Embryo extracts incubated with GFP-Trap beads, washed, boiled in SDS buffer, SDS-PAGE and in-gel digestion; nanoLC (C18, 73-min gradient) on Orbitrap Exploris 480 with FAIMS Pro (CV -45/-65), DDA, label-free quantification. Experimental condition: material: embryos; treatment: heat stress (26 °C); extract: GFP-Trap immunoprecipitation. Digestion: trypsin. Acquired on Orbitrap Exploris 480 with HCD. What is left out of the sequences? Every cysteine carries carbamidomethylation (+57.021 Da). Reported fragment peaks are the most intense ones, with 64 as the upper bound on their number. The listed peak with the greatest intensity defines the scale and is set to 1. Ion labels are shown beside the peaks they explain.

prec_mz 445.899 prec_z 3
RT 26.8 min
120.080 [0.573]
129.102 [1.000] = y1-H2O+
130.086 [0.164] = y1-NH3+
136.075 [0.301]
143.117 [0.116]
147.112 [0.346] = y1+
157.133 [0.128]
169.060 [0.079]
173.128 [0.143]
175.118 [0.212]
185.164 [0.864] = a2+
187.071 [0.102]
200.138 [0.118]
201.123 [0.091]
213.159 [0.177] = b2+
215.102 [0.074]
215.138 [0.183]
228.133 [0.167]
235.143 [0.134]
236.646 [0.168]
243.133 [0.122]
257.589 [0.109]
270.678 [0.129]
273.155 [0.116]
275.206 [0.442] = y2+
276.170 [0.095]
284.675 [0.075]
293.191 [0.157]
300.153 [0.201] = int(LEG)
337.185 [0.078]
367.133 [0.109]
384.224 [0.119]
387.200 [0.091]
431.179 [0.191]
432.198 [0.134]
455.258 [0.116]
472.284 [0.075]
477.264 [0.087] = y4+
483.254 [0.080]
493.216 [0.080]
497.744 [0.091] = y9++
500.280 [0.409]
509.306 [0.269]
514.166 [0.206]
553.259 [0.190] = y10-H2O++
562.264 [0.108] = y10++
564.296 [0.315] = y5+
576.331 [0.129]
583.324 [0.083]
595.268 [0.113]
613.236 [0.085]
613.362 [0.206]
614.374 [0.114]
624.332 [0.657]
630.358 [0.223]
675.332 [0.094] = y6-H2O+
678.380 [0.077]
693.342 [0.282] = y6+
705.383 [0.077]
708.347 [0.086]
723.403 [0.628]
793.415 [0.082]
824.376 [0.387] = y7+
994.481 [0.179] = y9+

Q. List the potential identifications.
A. VLEGLMESSDKK - almost certain, 99%